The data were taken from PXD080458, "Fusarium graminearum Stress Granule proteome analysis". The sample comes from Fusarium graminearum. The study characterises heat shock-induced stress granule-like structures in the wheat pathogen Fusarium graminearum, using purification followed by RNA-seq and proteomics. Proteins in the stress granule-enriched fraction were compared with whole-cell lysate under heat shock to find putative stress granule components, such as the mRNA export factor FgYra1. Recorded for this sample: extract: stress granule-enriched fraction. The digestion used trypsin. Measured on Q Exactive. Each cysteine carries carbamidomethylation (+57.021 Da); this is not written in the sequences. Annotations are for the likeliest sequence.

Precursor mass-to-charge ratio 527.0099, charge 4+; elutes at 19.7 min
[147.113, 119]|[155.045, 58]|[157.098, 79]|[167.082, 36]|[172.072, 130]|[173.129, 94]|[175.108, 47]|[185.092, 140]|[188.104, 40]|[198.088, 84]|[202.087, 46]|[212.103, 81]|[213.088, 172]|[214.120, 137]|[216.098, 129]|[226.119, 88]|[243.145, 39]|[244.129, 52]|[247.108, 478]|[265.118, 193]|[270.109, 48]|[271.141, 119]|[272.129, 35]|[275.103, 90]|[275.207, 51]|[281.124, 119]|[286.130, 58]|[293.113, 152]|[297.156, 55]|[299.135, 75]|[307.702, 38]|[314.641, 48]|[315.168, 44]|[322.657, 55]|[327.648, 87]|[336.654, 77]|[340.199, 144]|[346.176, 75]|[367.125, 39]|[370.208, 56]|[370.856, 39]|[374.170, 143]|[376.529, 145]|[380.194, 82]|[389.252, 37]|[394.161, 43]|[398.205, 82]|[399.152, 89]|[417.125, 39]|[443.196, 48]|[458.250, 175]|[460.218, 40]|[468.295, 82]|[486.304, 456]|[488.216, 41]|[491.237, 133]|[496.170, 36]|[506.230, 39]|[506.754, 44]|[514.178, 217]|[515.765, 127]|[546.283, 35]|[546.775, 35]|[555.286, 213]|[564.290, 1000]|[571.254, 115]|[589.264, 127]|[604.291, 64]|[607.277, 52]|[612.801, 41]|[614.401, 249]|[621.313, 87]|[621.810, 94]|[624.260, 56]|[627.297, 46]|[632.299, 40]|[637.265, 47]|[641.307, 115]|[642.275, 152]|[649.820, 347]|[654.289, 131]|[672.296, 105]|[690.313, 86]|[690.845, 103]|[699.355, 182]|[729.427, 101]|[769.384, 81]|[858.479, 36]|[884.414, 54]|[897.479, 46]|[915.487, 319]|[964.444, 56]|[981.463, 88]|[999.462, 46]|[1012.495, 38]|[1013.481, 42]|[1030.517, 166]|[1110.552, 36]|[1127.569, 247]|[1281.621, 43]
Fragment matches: 564.290 = y10^2+, 486.304 = y4, 649.820 = y12^2+, 915.487 = y8, 614.401 = y5, 1127.569 = y10, 514.178 = PDGED internal, 555.286 = y10-H2O^2+, 265.118 = a2, 699.355 = y13^2+, 458.250 = y8^2+, 213.088 = PD internal, 1030.517 = y9, 293.113 = b2, 642.275 = PDGEDK internal, 376.529 = y10^3+, 340.199 = KPN internal, 374.170 = b3-H2O, 185.092 = PD-CO internal, 214.120 = VN internal, 172.072 = GN internal, 216.098 = NT internal, 515.765 = y9^2+, 589.264 = b5-H2O, 147.113 = y1, 271.141 = VGN internal, 641.307 = y12-NH3^2+, 690.845 = y13-NH3^2+, 729.427 = y6, 621.810 = y11^2+ isotope, 275.103 = b2-H2O, 399.152 = PDGE internal, 621.313 = y11^2+, 690.313 = b6-H2O, 198.088 = NT-H2O internal, 468.295 = y4-H2O, 212.103 = NP internal, 157.098 = VG internal, 297.156 = VNT-H2O internal, 244.129 = DK internal, 607.277 = b5, 275.207 = y2, 270.109 = PDG internal, 897.479 = y8-H2O, 506.754 = y9-H2O^2+, 315.168 = VNT internal, 1281.621 = y12-NH3, 1013.481 = y9-NH3, 488.216 = b4-H2O, 612.801 = y11-NH3^2+, 188.104 = NT-CO internal, 417.125 = DGED internal, 506.230 = b4, 243.145 = NK internal, 1012.495 = y9-H2O, 307.702 = y5^2+, 389.252 = y3, 858.479 = y7, 1110.552 = y10-NH3
Peptide candidates: {"EYVNTTVGNPDGEDKPNKK": 0.99}
PTMs: none
Chemical formula: C89H141N25O34
Mass error: +1.5 ppm
Explained intensity: 71%
Backbone bonds with an ion: 16 of 18
Protein match: Fructose-bisphosphate aldolase (FUG_LOCUS55383, A0A2H3FZY5)
Protein's organism: Gibberella zeae